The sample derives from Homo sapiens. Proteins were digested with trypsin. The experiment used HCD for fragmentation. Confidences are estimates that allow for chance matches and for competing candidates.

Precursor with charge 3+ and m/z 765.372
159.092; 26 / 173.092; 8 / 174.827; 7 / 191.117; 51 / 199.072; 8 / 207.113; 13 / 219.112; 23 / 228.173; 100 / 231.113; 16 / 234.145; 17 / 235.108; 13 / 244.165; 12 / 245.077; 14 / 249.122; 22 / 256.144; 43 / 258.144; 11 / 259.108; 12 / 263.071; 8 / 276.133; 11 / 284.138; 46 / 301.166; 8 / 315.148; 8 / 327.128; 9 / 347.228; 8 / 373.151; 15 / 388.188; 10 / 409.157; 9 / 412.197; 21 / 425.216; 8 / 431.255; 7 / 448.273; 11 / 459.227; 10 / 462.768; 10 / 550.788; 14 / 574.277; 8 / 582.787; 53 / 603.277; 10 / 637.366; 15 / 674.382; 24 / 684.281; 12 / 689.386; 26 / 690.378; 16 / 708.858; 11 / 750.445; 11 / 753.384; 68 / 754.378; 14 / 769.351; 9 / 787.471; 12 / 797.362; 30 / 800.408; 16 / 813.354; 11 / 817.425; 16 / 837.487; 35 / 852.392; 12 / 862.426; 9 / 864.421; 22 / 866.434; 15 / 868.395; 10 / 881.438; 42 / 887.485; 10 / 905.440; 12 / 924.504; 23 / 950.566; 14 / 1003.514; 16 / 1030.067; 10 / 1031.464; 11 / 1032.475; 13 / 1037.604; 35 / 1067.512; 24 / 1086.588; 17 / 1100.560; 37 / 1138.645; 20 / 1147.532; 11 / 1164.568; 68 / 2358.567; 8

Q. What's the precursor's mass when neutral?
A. Evaluating 3 × (m/z − 1.00728) gives 2293.094 Da.

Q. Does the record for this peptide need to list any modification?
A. Yes, it is modified: oxidation on M16.

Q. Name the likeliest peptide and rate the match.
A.
#1 AFCSFQIYAVPWQGTM(+15.99)TLSK: confident

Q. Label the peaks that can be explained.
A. 159.092: imm. W, 191.117: a2, 219.112: b2, 234.145: y2, 347.228: y3, 409.157: b4, 412.197: int PWQ, 448.273: y4, 550.788: y10-CH4SO^2, 574.277: y10-NH3^2, 582.787: y10^2, 684.281: b6, 753.384: y7, 797.362: b7, 881.438: y8, 1003.514: y9-CH4SO, 1031.464: b9, 1032.475: b9 13C, 1067.512: y9, 1147.532: y10-NH3, 1164.568: y10

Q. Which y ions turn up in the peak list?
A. y2, y3, y4, y7, y8, y9 and y10.

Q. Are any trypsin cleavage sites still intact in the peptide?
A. It has none.

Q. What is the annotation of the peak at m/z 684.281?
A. The ion at m/z 684.281 is b6, corresponding to the first 6 residues (AFCSFQ), charge 1+.